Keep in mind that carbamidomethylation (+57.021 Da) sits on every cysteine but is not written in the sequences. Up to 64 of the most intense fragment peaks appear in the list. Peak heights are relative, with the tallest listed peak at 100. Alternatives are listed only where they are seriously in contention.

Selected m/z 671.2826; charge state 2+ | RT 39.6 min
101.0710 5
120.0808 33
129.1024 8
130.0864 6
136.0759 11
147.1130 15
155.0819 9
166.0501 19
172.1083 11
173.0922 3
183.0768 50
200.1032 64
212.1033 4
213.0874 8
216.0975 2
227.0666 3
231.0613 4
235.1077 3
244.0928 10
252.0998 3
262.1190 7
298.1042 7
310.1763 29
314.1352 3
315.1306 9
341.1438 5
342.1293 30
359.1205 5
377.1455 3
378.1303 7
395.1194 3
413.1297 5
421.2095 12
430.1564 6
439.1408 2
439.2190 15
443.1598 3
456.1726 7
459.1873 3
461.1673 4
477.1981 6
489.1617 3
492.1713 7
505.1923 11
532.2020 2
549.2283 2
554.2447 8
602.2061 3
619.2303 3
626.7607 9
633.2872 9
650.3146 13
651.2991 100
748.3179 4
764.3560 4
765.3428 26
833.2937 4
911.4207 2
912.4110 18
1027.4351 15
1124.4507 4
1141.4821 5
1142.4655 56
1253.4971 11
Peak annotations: 101.07 = imm(Q), 120.08 = imm(F), 129.10 = y1-18, 130.09 = y1-17, 136.08 = imm(Y), 147.11 = y1, 172.11 = a2, 183.08 = b2-17, 200.10 = b2, 212.10 = internal NP, 213.09 = internal PN(+0.98), 216.10 = internal QD-28, 231.06 = internal DD, 244.09 = internal QD, 262.12 = internal FN, 298.10 = b3-17, 310.18 = y2, 315.13 = b3, 342.13 = internal PN(+0.98)E, 359.12 = internal QDD, 377.15 = internal DFN, 378.13 = internal DDF, 413.13 = b4-17, 421.21 = y3-18, 430.16 = b4, 439.22 = y3, 456.17 = internal NPN(+0.98)E, 492.17 = internal DDFN, 505.19 = internal PN(+0.98)EY, 554.24 = y4, 626.76 = y10-18^2, 633.29 = y5-18, 651.30 = y5, 748.32 = y6-17, 765.34 = y6, 912.41 = y7, 1027.44 = y8, 1124.45 = y9-18, 1142.47 = y9, 1253.50 = y10-17
Putative IDs:
1) AQDDFNPN(+0.98)EYK: almost certain
Modified residues: deamidation on N8; Molecular formula: C58H80N14O23; Mass error: -1.1 ppm; Matched intensity: 86%; From protein: Serine-repeat antigen protein 6 (SERA6, Q9TY96); Organism: Plasmodium falciparum; Measured neutral mass: 1340.551 Da; Residues whose order the peaks leave open: A1-Q2

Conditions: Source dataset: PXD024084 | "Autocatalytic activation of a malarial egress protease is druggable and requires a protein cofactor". The analysed material came from Plasmodium falciparum 3D7. Sample conditions: material: schizonts (in human erythrocytes); extract: anti-HA immunoprecipitate, SDS-PAGE gel band; fraction: gel band B. The sample was digested using trypsin. The fragmentation method was HCD, and the measurements were made on Orbitrap Fusion Lumos.